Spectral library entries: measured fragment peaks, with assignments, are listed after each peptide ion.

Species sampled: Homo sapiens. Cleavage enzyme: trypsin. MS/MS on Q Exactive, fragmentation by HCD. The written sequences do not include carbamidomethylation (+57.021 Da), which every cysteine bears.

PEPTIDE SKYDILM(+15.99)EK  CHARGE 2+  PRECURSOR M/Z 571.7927
110.072 28
120.081 3
127.087 3
129.103 100 y(1)-H2O+
131.082 3
136.076 7 imm. Y
147.113 9 y(1)+
159.076 4
171.113 3
175.120 15
185.165 9
197.129 4
198.124 4 b(2)-H2O+
201.123 7
211.144 3
213.086 3
213.159 3
215.139 17
216.135 19 b(2)+
232.141 4
239.115 3
243.134 3
288.204 13
359.192 4 y(3)-CH4SO+
361.188 3 b(3)-H2O+
423.191 4 y(3)+
493.761 7
536.273 3 y(4)+
543.289 14
614.323 3
649.358 3 y(5)+
700.377 8
731.399 3
759.368 3
764.379 4 y(6)+
863.453 17 y(7)-CH4SO+
869.436 3
886.557 4
901.426 5
927.452 15 y(7)+
Probability correct: 0.99